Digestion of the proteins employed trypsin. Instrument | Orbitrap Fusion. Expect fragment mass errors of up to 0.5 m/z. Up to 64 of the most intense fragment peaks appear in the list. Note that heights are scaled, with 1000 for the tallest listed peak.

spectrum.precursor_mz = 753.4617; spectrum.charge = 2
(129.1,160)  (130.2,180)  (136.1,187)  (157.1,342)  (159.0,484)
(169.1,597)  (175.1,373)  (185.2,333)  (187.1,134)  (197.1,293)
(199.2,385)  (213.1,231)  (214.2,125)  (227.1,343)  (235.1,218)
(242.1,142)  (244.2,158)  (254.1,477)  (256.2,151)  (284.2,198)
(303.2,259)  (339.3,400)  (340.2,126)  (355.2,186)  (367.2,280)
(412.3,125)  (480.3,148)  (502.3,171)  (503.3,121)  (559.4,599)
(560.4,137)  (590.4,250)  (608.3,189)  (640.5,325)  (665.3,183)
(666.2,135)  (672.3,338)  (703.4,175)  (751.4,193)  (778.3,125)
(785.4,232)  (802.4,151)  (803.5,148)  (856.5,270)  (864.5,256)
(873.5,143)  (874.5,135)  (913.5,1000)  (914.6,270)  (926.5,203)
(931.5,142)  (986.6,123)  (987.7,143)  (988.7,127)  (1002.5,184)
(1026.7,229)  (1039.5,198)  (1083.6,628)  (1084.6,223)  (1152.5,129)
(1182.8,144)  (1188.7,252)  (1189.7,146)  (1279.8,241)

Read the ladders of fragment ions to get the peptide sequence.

The precursor is at m/z 753.4617, its charge is 2+, and its neutral mass is 1504.909 Da.

Reading from the C-terminal end, the y series starts at water plus a proton (19.018):
y1 175.1: +156.1 = R
y ion 502.3: +327.2 = residues left unassigned
y ion 559.4: +57.1 = G
y ion 672.3: +112.9 = L/I
y ion 785.4: +113.1 = L/I
y ion 856.5: +71.1 = A
y ion 913.5: +57.0 = G
y ion 1026.7: +113.2 = L/I
y ion 1083.6: +56.9 = G
y ion 1182.8: +99.2 = V
y ion 1279.8: +97.0 = P
What is left from the last y ion to MH+: 226.1 = a mass that would fit E + P, or L/I + L/I

The b series is read from the N-terminus and starts from a proton (1.007):
b2 227.1: +226.1 = a mass that would fit E + P, or L/I + L/I
b ion 480.3: +253.2 = a mass that would fit P + R

These steps get as far as (226.1 Da)PVGLGALLG(327.2 Da)R, leaving the gaps open. L is written for L/I.

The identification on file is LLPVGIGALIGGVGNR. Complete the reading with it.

LL accounts for the 226.1 gap (calc. 226.168).
GVGN accounts for the 327.2 gap (calc. 327.154).
Total: 1504.909 Da calculated, 1504.909 Da from the precursor.

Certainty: 0.99
Interpreted peaks: 913.5 [y10]; 1083.6 [y12]; 559.4 [y6]; 199.2 [a2]; 175.1 [y1]; 227.1 [b2]; 157.1 [y1-H2O]; 672.3 [y7]; 640.5 [y14^2+]; 914.6 [y10 M+1]; 856.5 [y9]; 1279.8 [y14]; 785.4 [y8]; 1026.7 [y11]; 1084.6 [y12 M+1]; 703.4 [b8-H2O]; 502.3 [y5]; 480.3 [b5]; 1182.8 [y13]; 560.4 [y6 M+1]; 986.6 [b11-H2O]